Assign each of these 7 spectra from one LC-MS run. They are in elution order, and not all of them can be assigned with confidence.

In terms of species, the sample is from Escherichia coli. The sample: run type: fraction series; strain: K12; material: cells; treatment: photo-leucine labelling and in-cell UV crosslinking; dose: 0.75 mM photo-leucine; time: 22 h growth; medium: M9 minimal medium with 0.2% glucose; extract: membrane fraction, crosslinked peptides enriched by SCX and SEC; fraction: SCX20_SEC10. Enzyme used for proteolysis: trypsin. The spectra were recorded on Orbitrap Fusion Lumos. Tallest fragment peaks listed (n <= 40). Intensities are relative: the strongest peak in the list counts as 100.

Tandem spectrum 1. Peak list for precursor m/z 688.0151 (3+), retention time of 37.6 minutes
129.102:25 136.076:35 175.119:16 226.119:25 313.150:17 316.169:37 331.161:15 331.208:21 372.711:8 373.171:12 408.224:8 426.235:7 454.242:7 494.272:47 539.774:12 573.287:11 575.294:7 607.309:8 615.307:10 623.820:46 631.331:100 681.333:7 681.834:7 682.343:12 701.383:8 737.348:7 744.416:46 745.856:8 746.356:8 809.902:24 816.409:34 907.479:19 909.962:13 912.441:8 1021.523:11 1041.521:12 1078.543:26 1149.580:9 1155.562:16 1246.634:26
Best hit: GSVSLKEDPAGNYIHYGVR (0.99)
Observed mass: 2061.023 Da
Assigned peaks: y1 = 175.119; y3 = 331.208; y4 = 494.272; y5 = 631.331; y5(2+) = 316.169; y6 = 744.416; y6(2+) = 372.711; y7 = 907.479; y7(2+) = 454.242; y8 = 1021.523; y9 = 1078.543; y9(2+) = 539.774; y10 = 1149.580; y10(2+) = 575.294; y11 = 1246.634; y11(2+) = 623.820; y12(2+) = 681.333; y13(2+) = 745.856; y14(2+) = 809.902; y16(2+) = 909.962; b4 = 331.161; b7 = 701.383; b8 = 816.409; b11 = 1041.521; b12 = 1155.562; y11-17(2+) = 615.307; y13-17(2+) = 737.348; b3-18 = 226.119; b4-18 = 313.150; b5-18 = 426.235; precursor-17(3+) = 682.343; int(KED) = 373.171; imm. Y = 136.076; y12(2+)+i = 681.834; y13(2+)+i = 746.356

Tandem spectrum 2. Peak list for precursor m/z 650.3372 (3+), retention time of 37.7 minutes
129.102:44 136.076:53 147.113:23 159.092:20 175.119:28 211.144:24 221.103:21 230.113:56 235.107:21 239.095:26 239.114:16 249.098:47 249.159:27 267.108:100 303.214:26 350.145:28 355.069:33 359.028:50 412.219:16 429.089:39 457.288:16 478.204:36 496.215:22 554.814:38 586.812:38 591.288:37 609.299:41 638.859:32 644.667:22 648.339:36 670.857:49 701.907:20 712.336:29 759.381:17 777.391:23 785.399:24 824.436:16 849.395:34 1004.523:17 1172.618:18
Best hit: EHTQLPAPLLHSTVM(ox)MK (0.45) or EHTQLPAPLLHSTVMM(ox)K (0.45)
Localization is not certain.
Observed mass: 1947.990 Da
Assigned peaks (best match): y1 = 147.113; y6 = 712.336; y7 = 849.395; y10 = 1172.618; y10(2+) = 586.812; y12(2+) = 670.857; b2 = 267.108; b4 = 496.215; b5 = 609.299; b7 = 777.391; y1-18 = 129.102; y6-64 = 648.339; y7-64 = 785.399; y10-64(2+) = 554.814; y12-64(2+) = 638.859; b2-18 = 249.098; b3-18 = 350.145; b4-18 = 478.204; b5-18 = 591.288; b7-18 = 759.381; a2 = 239.114; precursor-17(3+) = 644.667; int(LP) = 211.144; int(TQ) = 230.113

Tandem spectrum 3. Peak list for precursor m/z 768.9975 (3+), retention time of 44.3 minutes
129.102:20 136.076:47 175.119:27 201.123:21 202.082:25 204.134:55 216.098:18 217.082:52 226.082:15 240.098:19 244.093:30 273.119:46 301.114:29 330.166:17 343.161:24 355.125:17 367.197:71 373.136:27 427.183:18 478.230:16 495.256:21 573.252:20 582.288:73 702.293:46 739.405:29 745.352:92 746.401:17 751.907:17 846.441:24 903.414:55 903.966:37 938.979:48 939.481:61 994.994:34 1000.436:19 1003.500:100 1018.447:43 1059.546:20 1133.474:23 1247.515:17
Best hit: TDIENEVEQNDDGTYSQYGK (0.99)
Observed mass: 2303.971 Da
Assigned peaks: y2 = 204.134; y3 = 367.197; y4 = 495.256; y5 = 582.288; y6 = 745.352; y8 = 903.414; y9 = 1018.447; y10 = 1133.474; y11 = 1247.515; b2 = 217.082; b3 = 330.166; b5 = 573.252; b6 = 702.293; y1-18 = 129.102; y4-17 = 478.230; y9-18 = 1000.436; int(SQ) = 216.098; int(EN-18) = 226.082; int(EN) = 244.093; int(NEV) = 343.161; int(ENE-18) = 355.125; int(ENE) = 373.136; imm. Y = 136.076

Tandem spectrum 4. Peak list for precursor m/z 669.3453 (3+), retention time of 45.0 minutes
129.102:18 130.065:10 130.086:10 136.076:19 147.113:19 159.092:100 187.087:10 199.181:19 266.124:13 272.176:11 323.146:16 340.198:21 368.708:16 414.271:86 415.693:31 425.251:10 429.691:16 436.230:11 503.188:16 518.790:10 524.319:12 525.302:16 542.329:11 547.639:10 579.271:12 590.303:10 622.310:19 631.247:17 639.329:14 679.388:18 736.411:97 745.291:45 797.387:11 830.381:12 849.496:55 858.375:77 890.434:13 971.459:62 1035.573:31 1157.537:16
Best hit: DSYHQNLLWIGHQPGIK (0.99)
Observed mass: 2005.014 Da
Assigned peaks: y1 = 147.113; y4 = 414.271; y5 = 542.329; y6 = 679.388; y6(2+) = 340.198; y7 = 736.411; y7(2+) = 368.708; y8 = 849.496; y8(2+) = 425.251; y9 = 1035.573; y14(3+) = 547.639; b4 = 503.188; b5 = 631.247; b6 = 745.291; b7 = 858.375; b7(2+) = 429.691; b8 = 971.459; b9 = 1157.537; b9(2+) = 579.271; y1-18 = 129.102; y1-17 = 130.086; y5-17 = 525.302; a7 = 830.381; int(HQ) = 266.124; int(GHQ) = 323.146; int(IGHQ) = 436.230; imm. Y = 136.076; imm. W = 159.092

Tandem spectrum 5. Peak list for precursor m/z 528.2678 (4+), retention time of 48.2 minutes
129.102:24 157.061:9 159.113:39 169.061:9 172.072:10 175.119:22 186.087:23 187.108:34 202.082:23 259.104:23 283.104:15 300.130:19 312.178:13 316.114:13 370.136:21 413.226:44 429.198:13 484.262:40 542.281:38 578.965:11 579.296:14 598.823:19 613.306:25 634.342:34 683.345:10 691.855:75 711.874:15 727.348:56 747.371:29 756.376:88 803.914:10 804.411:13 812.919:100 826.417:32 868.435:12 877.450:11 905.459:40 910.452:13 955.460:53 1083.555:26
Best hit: VSNGQLEDALKEVNEATHR (0.99)
Observed mass: 2109.042 Da
Assigned peaks: y1 = 175.119; y2 = 312.178; y3 = 413.226; y4 = 484.262; y5 = 613.306; y6 = 727.348; y7 = 826.417; y8 = 955.460; y9 = 1083.555; y9(2+) = 542.281; y10(2+) = 598.823; y11(2+) = 634.342; y12(2+) = 691.855; y13(2+) = 756.376; y14(2+) = 812.919; y16(2+) = 905.459; b2 = 187.108; y13-18(2+) = 747.371; y14-18(2+) = 803.914; y14-17(2+) = 804.411; y15-17(2+) = 868.435; a2 = 159.113; int(NG) = 172.072; int(GQ) = 186.087; int(SN) = 202.082; int(SNG) = 259.104; int(NGQ) = 300.130; int(EDA) = 316.114; int(LEDA) = 429.198

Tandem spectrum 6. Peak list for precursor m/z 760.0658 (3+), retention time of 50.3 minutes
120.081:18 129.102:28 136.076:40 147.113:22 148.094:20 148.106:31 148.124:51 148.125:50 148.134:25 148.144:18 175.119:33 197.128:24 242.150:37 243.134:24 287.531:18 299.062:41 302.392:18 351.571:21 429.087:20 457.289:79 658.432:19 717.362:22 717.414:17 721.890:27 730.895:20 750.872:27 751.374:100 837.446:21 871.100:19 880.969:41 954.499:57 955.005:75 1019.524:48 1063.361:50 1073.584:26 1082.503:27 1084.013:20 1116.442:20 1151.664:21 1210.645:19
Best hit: GALEFSNVHLHNEIIEAGSLK (0.90)
Observed mass: 2277.176 Da
Assigned peaks: y1 = 147.113; y7 = 717.414; y10 = 1073.584; y11 = 1210.645; y13(2+) = 730.895; y15(2+) = 837.446; y16(2+) = 880.969; y17(2+) = 954.499; b3 = 242.150; y1-18 = 129.102; y13-18(2+) = 721.890; imm. F = 120.081; y17(2+)+i = 955.005

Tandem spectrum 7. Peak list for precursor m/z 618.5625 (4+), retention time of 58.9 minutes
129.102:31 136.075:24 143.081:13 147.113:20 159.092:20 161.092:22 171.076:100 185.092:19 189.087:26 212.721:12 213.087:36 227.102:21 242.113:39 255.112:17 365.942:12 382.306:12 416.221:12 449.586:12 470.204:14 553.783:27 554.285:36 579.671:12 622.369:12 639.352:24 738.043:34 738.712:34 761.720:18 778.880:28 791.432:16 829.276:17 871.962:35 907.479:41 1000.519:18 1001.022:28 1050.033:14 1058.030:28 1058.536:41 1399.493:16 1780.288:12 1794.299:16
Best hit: STAPDWAYNDKEINKVFMTLK (0.90)
Observed mass: 2470.221 Da
Assigned peaks: y1 = 147.113; y5 = 639.352; y14(2+) = 871.962; y15(2+) = 907.479; y16(2+) = 1000.519; y17(2+) = 1058.030; y18(3+) = 738.043; y18(4+) = 553.783; y19(3+) = 761.720; b2 = 189.087; y1-18 = 129.102; b2-18 = 171.076; b3-18 = 242.113; a2 = 161.092; int(PD-28) = 185.092; int(PD) = 213.087; int(APDW) = 470.204; imm. Y = 136.075; imm. W = 159.092; y16(2+)+i = 1001.022; y17(2+)+i = 1058.536